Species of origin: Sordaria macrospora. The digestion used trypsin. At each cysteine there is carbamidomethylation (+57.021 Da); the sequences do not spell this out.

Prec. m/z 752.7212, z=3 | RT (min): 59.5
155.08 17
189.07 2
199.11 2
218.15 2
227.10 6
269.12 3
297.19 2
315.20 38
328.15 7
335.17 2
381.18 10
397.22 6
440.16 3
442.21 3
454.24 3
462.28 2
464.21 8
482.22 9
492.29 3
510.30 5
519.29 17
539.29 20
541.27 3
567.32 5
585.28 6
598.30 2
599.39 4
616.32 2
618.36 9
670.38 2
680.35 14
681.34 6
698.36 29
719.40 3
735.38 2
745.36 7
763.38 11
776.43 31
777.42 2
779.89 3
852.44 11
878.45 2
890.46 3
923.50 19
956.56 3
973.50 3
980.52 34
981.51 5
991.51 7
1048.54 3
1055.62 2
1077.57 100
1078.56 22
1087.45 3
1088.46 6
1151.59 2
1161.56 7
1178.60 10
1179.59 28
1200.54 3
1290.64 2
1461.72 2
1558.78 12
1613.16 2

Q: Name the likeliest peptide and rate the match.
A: MGPGNKLPGPETPGFGTVGFPAK
P(correct): 99%
Runners-up: -

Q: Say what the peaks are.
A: 218.15 = y2, 315.20 = y3, 462.28 = y4, 519.29 = y5, 618.36 = y6, 719.40 = y7, 776.43 = y8, 923.50 = y9, 980.52 = y10, 1077.57 = y11, 539.29 = y11++, 1178.60 = y12, 1461.72 = y15, 1558.78 = y16, 779.89 = y16++, 189.07 = b2, 585.28 = b6, 698.36 = b7, 852.44 = b9, 1179.59 = b12, 297.19 = y3-H2O, 1290.64 = y13-NH3, 440.16 = b5-NH3, 680.35 = b7-H2O, 681.34 = b7-NH3, 777.42 = b8-H2O, 1161.56 = b12-H2O, 1151.59 = a12, 199.11 = int(TP), 227.10 = int(PE), 269.12 = int(PGN), 328.15 = int(PET), 381.18 = int(PGPE), 397.22 = int(PGNK), 482.22 = int(PGPET), 510.30 = int(PGNKL)

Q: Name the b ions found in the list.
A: b2, b6, b7, b9 and b12.